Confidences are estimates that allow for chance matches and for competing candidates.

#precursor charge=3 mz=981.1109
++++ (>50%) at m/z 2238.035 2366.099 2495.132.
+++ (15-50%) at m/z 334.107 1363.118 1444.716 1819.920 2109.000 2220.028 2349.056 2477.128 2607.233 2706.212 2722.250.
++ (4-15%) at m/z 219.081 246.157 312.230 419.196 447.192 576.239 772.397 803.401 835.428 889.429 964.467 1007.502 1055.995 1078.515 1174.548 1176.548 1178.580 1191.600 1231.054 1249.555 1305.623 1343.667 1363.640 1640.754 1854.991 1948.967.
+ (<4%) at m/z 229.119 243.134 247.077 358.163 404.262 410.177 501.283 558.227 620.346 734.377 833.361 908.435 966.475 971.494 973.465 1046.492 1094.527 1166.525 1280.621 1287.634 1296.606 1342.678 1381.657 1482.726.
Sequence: SMDLEQEC[Carbamidomethyl]ETLREELNETNSETKR [0.99]
Precursor mass error: +1.1 ppm; Cleavages seen: 16 of 23; Protein: DNA-directed RNA polymerase subunit beta' (rpoC, A0A7H8UAG5); Residues: 191-214; Protein's organism: Enterobacter cloacae; Observed mass: 2940.311 Da; Order not fixed by the main ion series: S1-M2, T10-L11, R12-E14, S20-E21, T22-R24
What each peak is: {"219.081": "b2+", "229.119": "int. DL", "243.134": "int. LE", "247.077": "int. MD", "334.107": "b3+", "358.163": "int. DLE", "404.262": "y3+", "419.196": "a4+", "447.192": "b4+", "558.227": "b5-H2O+", "576.239": "b5+", "620.346": "y5+", "734.377": "y6+", "803.401": "y13++", "835.428": "y7+", "964.467": "y8+", "966.475": "y16-NH3++", "1046.492": "y17-NH3++", "1078.515": "y9+", "1191.600": "y10+", "1819.920": "y15+", "1948.967": "y16+", "2109.000": "y17+", "2220.028": "y18-H2O+", "2238.035": "y18+", "2349.056": "y19-NH3+", "2366.099": "y19+", "2477.128": "y20-H2O+", "2495.132": "y20+", "2706.212": "y22-NH3+"}

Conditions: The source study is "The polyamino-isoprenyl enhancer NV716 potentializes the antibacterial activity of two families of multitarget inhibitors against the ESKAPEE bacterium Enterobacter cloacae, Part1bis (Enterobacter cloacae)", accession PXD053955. The origin of the sample is Enterobacter cloacae. The proteins underwent trypsin digestion. Run on Q Exactive Plus. Fragment peaks have been charge-reduced to 1+ wherever their charge could be determined.